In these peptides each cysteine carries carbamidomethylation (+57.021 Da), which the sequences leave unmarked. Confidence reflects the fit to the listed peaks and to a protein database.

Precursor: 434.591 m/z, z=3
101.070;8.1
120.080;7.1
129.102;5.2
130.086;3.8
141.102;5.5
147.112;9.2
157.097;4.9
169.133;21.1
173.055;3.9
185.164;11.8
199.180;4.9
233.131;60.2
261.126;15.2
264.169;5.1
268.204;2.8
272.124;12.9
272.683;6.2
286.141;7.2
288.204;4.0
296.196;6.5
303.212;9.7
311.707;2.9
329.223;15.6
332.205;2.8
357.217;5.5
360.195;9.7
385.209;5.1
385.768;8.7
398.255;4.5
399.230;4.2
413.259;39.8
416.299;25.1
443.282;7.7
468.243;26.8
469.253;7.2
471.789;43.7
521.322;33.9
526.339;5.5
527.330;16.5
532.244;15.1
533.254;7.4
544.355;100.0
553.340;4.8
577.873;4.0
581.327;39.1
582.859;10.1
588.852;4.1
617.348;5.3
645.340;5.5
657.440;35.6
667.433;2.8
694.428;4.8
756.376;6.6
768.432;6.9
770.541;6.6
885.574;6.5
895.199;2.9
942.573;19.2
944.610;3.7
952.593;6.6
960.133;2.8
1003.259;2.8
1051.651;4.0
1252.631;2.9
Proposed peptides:
1. M(ox)LVGDIIQIRK (99%)
Mods: oxidation on M1
Elemental formula: C57H104N16O16S
Observed mass: 1300.751 Da
Ion assignments:
ion	m/z
y(1)	147.112
y(2)	303.212
y(3)	416.299
y(4)	544.355
y(4)(2+)	272.683
y(5)	657.440
y(5)(2+)	329.223
y(6)(2+)	385.768
y(7)(2+)	443.282
y(8)	942.573
y(8)(2+)	471.789
y(9)(2+)	521.322
y(10)(2+)	577.873
b(2)	261.126
b(3)	360.195
b(5)	532.244
b(6)	645.340
y(1)-18	129.102
y(1)-17	130.086
y(4)-17	527.330
y(4)-17(2+)	264.169
b(3)-64	296.196
b(5)-64	468.243
b(6)-64	581.327
a(2)	233.131
a(3)	332.205
p-64(3+)	413.259
int(VG)	157.097
int(GD)	173.055
int(VGD)	272.124
int(GDI)	286.141
int(LVGD)	385.209
imm Q	101.070

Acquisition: The biological material was derived from Homo sapiens. Cleavage enzyme: trypsin. Fragmentation by HCD.